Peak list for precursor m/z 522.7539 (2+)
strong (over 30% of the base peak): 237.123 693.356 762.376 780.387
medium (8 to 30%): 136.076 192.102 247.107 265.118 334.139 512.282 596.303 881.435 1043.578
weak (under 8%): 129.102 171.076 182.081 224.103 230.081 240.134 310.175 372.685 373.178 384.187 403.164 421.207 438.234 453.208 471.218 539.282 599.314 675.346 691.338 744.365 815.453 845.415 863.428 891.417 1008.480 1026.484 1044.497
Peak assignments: y1+ +Y (182.08), y2+ +K (310.18), y3+ +Q (438.23), y4+ +T (539.28), y5+ +G (596.30), y6+ +P (693.36), y7+ +S (780.39), y8+ +T (881.44), b2+ +YT (265.12), b8+ (863.43), y3-NH3+ (421.21), y6-H2O+ (675.35), y7-H2O+ (762.38), b2-H2O+ (247.11), b3-H2O+ (334.14), b8-H2O+ (845.42), a2+ (237.12), p+ (1044.50), int(PGTQ) (384.19), int(PGTQK) (512.28), imm Y (136.08)
Likeliest peptide: YTSPGTQKY (firm, 99%)
Calculated mass: 1043.4924 Da | Source protein: Transcription initiation factor TFIID subunit 2 (TAF2, Q6P1X5) | Location: 552-560 | Species: Homo sapiens | Observed mass: 1043.493 Da | Order not shown by the fragments: none

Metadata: Organism: Homo sapiens. Recorded for this sample: strain: C8166; material: T cell line cells; treatment: HIV-1 IIIB infection; extract: HLA class I-bound peptides (W6/32 immunoprecipitation). No protease digestion was performed before the peptides were measured. The data come from Orbitrap Fusion Lumos.